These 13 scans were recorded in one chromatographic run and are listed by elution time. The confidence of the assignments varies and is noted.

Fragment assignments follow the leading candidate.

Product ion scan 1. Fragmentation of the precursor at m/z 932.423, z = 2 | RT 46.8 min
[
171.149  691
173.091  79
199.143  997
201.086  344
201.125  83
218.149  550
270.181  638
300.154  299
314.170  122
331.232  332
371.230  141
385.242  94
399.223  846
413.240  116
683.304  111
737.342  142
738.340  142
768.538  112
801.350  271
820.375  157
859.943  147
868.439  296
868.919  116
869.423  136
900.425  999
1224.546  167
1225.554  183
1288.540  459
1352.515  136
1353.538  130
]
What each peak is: 218.149 -> y2 +AK, 331.232 -> y3 +I, 737.342 -> y7, 1352.515 -> y12, 199.143 -> b2 +VV, 270.181 -> b3 +A, 399.223 -> b4 +E, 201.125 -> y2-NH3, 1288.540 -> y12-CH4SO, 171.149 -> a2, 900.425 -> precursor-CH4SO++, 173.091 -> int(AE-CO), 201.086 -> int(AE), 300.154 -> int(VAE), 314.170 -> int(AEI), 413.240 -> int(VAEI)
Proposed peptide: VVAEIGC[Carbamidomethyl]NHM[Oxidation]GSM[Oxidation]DIAK
Confidence: 0.90
Could also be: none found
Modified residues: carbamidomethylation on C7, oxidation on M10 and oxidation on M13
Molecular formula: C75H126N22O27S3
Observed mass: 1862.831 Da

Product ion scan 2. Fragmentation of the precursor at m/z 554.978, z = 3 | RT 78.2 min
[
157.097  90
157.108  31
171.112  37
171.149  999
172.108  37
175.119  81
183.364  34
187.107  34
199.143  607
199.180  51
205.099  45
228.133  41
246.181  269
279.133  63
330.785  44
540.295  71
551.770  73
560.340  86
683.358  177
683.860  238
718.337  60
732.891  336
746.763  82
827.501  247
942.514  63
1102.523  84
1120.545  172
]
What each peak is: 246.181 -> y2 +VK, 560.340 -> y6, 827.501 -> y9 +GPL, 942.514 -> y10 +D, 540.295 -> y11++ +H, 683.358 -> y15++, 732.891 -> y16++ +V, 199.143 -> b2 +VV, 171.149 -> a2, 157.097 -> int(VG), 171.112 -> int(LG), 187.107 -> int(SV), 228.133 -> int(VGA), 683.860 -> y15++ isotope
Proposed peptide: VVVGATGHDGPLGASVVK
Confidence: 0.90
Could also be: none found
Modified residues: none
Molecular formula: C73H123N21O23
Observed mass: 1661.912 Da

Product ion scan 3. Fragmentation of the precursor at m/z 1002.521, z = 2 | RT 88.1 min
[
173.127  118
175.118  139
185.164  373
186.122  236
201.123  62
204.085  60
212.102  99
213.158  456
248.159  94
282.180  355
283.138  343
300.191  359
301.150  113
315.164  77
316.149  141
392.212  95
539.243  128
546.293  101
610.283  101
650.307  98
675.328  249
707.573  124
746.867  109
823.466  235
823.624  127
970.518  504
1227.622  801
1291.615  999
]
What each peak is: 248.159 -> y2 +TK, 392.212 -> y4 +GS, 539.243 -> y5 +M[Oxidation], 610.283 -> y6 +A, 1291.615 -> y12, 213.158 -> b2 +LV, 300.191 -> b3 +S, 675.328 -> y7-CH4SO, 1227.622 -> y12-CH4SO, 282.180 -> b3-H2O, 185.164 -> a2, 970.518 -> precursor-CH4SO++, 173.127 -> int(SI-CO), 186.122 -> int(GK), 201.123 -> int(SI), 212.102 -> int(PN), 301.150 -> int(DGK), 316.149 -> int(SID)
Proposed peptide: LVSIDGKPNIEVEAM[Oxidation]GSTK
Confidence: 0.90
Could also be: none found
Modified residues: oxidation on M15
Molecular formula: C85H146N22O31S
Observed mass: 2003.027 Da

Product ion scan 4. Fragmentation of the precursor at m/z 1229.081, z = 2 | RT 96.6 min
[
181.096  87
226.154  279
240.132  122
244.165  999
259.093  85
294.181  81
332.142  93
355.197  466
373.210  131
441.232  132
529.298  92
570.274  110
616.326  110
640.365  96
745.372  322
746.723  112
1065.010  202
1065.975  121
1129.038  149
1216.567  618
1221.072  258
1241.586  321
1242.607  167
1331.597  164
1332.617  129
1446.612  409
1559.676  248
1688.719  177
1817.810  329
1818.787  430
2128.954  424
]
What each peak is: 244.165 -> y2 +PK, 373.210 -> y3 +E, 529.298 -> y5 +GV, 616.326 -> y6 +S, 745.372 -> y7 +E, 1216.567 -> y12, 1331.597 -> y13 +D, 1446.612 -> y14 +D, 1559.676 -> y15 +I, 1688.719 -> y16 +E, 1817.810 -> y17 +E, 2128.954 -> y20 +PTI, 1065.010 -> y20++, 1129.038 -> y21++ +K, 640.365 -> b6, 1241.586 -> b11, 226.154 -> y2-H2O, 355.197 -> y3-H2O, 259.093 -> int(EE), 441.232 -> int(PTIE), 570.274 -> int(PTIEE)
Proposed peptide: AEKPTIEEIDDGAEVDESGVEPK
Confidence: 0.99
Could also be: none found
Modified residues: none
Molecular formula: C103H165N25O44
Observed mass: 2456.147 Da

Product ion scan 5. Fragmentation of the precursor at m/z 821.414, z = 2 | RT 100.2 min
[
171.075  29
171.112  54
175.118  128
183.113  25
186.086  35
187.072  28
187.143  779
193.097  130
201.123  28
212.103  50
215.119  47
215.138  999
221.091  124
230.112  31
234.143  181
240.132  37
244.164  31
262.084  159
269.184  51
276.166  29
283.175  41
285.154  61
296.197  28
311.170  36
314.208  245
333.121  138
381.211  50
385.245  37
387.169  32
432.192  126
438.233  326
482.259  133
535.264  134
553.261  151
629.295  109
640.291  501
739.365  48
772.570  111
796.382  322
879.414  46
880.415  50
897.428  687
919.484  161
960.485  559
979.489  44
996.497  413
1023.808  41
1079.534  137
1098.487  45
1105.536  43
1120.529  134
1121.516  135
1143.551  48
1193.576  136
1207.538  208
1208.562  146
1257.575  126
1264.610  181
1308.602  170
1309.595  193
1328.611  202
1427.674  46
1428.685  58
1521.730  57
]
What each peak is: 234.143 -> y2 +SK, 381.211 -> y3 +F, 438.233 -> y4 +G, 553.261 -> y5 +D, 640.291 -> y6 +S, 739.365 -> y7 +V, 796.382 -> y8 +G, 897.428 -> y9 +T, 996.497 -> y10 +V, 1257.575 -> y12 +NM[Oxidation], 629.295 -> y12++, 1328.611 -> y13 +A, 1427.674 -> y14 +V, 215.138 -> b2 +TL, 314.208 -> b3 +V, 385.245 -> b4 +A, 879.414 -> y9-H2O, 1079.534 -> y11-CH4SO, 1193.576 -> y12-CH4SO, 1264.610 -> y13-CH4SO, 296.197 -> b3-H2O, 482.259 -> b5-NH3, 187.143 -> a2, 171.112 -> int(VA), 183.113 -> int(VT-H2O), 186.086 -> int(AN), 201.123 -> int(VT), 262.084 -> int(NM[Oxidation]), 285.154 -> int(VAN), 333.121 -> int(ANM[Oxidation]), 432.192 -> int(VANM[Oxidation]), 880.415 -> y9-H2O isotope, 1428.685 -> y14 isotope
Proposed peptide: TLVANM[Oxidation]VTGVSDGFSK
Confidence: 0.99
Could also be: none found
Modified residues: oxidation on M6
Molecular formula: C70H116N18O25S
Observed mass: 1640.813 Da

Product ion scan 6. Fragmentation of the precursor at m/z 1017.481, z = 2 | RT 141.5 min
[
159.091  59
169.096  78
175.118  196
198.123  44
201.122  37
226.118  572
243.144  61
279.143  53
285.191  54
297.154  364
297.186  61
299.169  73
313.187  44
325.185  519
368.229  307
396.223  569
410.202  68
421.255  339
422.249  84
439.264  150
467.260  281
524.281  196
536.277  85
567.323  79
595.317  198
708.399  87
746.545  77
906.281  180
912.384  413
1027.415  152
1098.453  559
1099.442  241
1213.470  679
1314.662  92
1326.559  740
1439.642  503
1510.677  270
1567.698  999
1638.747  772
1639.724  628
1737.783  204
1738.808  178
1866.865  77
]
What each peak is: 175.118 -> y1 +R, 421.255 -> y3 +FV, 536.277 -> y4 +D, 912.384 -> y7 +C[Carbamidomethyl]SE, 1027.415 -> y8 +D, 1098.453 -> y9 +A, 1213.470 -> y10 +D, 1326.559 -> y11 +L, 1439.642 -> y12 +L, 1510.677 -> y13 +A, 1567.698 -> y14 +G, 1638.747 -> y15 +A, 169.096 -> b2 +AP, 297.154 -> b3 +Q, 396.223 -> b4 +V, 467.260 -> b5 +A, 524.281 -> b6 +G, 595.317 -> b7 +A, 708.399 -> b8 +L, 279.143 -> b3-H2O, 368.229 -> a4, 439.264 -> a5, 567.323 -> a7, 198.123 -> int(PQ-CO), 226.118 -> int(PQ), 299.169 -> int(QVA), 313.187 -> int(AGAL), 325.185 -> int(PQV)
Proposed peptide: APQVAGALLDADC[Carbamidomethyl]SEDFVR
Confidence: 0.99
Could also be: none found
Modified residues: carbamidomethylation on C13
Molecular formula: C86H136N24O31S
Observed mass: 2032.947 Da

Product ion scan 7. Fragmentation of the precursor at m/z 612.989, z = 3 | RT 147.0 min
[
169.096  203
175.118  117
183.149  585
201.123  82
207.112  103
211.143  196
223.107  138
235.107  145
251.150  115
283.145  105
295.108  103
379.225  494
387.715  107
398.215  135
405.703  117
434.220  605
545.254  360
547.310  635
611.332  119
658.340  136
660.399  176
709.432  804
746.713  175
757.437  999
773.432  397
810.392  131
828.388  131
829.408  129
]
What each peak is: 434.220 -> y4, 547.310 -> y5 +I, 660.399 -> y6 +I, 757.437 -> y7 +P, 379.225 -> y7++, 251.150 -> b2 +IH, 398.215 -> b3 +F, 545.254 -> b4 +M[Oxidation], 658.340 -> b5 +L, 169.096 -> int(AP), 183.149 -> int(PI-CO), 201.123 -> int(IS), 207.112 -> int(YA-CO), 211.143 -> int(PI), 235.107 -> int(YA), 295.108 -> int(FM[Oxidation])
Proposed peptide: IHFM[Oxidation]LTSYAPIISAEK
Confidence: 0.99
Could also be: none found
Modified residues: oxidation on M4
Molecular formula: C85H133N19O24S
Observed mass: 1835.945 Da

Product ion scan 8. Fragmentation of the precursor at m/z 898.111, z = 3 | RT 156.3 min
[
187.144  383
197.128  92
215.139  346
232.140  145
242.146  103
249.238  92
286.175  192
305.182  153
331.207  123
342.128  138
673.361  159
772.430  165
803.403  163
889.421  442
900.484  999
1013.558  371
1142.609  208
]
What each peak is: 232.140 -> y2 +GR, 331.207 -> y3 +V, 673.361 -> y6 +NEV, 772.430 -> y7 +V, 900.484 -> y9 +GA, 1013.558 -> y10 +L, 1142.609 -> y11 +E, 215.139 -> b2 +TL, 286.175 -> b3 +A, 197.128 -> b2-H2O, 187.144 -> a2
Proposed peptide: TLAITKEEEEM[Oxidation]MQELGAVNEVVGR
Confidence: 0.60
Could also be: TLAITKEEEEMM[Oxidation]QELGAVNEVVGR [0.30]
The doubt is over which residue is modified.
Observed mass: 2691.311 Da

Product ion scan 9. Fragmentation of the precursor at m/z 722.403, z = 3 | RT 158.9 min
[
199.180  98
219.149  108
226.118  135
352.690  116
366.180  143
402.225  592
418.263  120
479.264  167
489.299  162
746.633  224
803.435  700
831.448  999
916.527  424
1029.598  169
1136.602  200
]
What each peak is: 418.263 -> y4, 489.299 -> y5 +A, 831.448 -> y9, 1136.602 -> y12 +FSA, 366.180 -> b3 +VHE, 479.264 -> b4 +L, 352.690 -> b6++ +PQ, 803.435 -> b7 +V, 402.225 -> b7++, 916.527 -> b8 +L, 1029.598 -> b9 +L, 226.118 -> int(PQ)
Proposed peptide: VHELPQVLLFSAPSSAALASK
Confidence: 0.90
Could also be: none found
Modified residues: none
Molecular formula: C99H161N25O29
Observed mass: 2164.187 Da

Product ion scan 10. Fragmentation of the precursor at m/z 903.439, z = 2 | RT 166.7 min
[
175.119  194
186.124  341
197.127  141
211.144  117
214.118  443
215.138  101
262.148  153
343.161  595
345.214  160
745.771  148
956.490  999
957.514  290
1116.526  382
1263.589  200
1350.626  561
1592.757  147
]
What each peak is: 175.119 -> y1 +R, 956.490 -> y9, 1116.526 -> y10 +C[Carbamidomethyl], 1263.589 -> y11 +F, 1350.626 -> y12 +S, 1592.757 -> y14 +EL, 214.118 -> b2 +NV, 343.161 -> b3 +E, 186.124 -> a2
Proposed peptide: NVELSFC[Carbamidomethyl]PGEGWLAAR
Confidence: 0.90
Could also be: none found
Modified residues: carbamidomethylation on C7
Molecular formula: C80H120N22O24S
Observed mass: 1804.863 Da

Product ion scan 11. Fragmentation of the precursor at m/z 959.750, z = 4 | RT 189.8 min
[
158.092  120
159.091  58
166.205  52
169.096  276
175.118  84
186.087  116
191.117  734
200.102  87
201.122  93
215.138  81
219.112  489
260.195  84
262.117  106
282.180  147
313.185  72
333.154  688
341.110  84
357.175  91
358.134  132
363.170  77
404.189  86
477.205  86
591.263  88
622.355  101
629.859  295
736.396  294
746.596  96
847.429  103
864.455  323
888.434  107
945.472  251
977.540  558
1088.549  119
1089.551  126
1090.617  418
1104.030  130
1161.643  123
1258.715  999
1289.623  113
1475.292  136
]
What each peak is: 260.195 -> y2 +LK, 622.355 -> y5 +TNF, 736.396 -> y6 +N, 864.455 -> y7 +Q, 977.540 -> y8 +L, 1090.617 -> y9 +L, 1161.643 -> y10 +A, 1258.715 -> y11 +P, 629.859 -> y11++, 219.112 -> b2 +AF, 333.154 -> b3 +N, 404.189 -> b4 +A, 1289.623 -> b24++, 847.429 -> y7-NH3, 945.472 -> b18-H2O++, 191.117 -> a2, 158.092 -> int(NA-CO), 169.096 -> int(PA), 186.087 -> int(NA), 200.102 -> int(AQ), 262.117 -> int(FN), 282.180 -> int(PAL), 313.185 -> int(IAQ), 357.175 -> int(AGDI), 358.134 -> int(NAGD), 477.205 -> int(NTNF)
Proposed peptide: AFNAGDIAQYEVLVAAHHTQLEAQPALLQNTNFLK
Confidence: 0.90
Could also be: none found
Modified residues: none
Molecular formula: C173H267N47O52
Observed mass: 3834.971 Da

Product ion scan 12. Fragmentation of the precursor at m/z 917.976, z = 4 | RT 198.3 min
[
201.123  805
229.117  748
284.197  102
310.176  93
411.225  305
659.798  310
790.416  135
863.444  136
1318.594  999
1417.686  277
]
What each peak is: 310.176 -> y2 +YK, 863.444 -> y7, 1318.594 -> y11, 659.798 -> y11++, 1417.686 -> y12 +V, 229.117 -> b2 +DL, 411.225 -> b4-H2O, 201.123 -> a2, 284.197 -> int(IGL)
Proposed peptide: DLVTILSGTEHGYTLGTPIGLLVPNEDQRPGDYK
Confidence: 0.60
Could also be: something unlisted [0.40]
Observed mass: 3667.875 Da

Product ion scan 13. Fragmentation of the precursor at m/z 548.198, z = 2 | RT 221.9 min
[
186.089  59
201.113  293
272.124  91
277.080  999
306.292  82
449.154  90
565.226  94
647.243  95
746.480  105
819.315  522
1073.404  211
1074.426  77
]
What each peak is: 819.315 -> y7, 277.080 -> b2 +M[Oxidation]E
Proposed peptide: M[Oxidation]EDTEC[Carbamidomethyl]PTP
Confidence: 0.60
Could also be: something unlisted [0.40]
Observed mass: 1094.381 Da

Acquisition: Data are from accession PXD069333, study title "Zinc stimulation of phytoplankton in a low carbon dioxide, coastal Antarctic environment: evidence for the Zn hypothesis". Peptides were produced with trypsin as the protease. Which instrument? Orbitrap Fusion.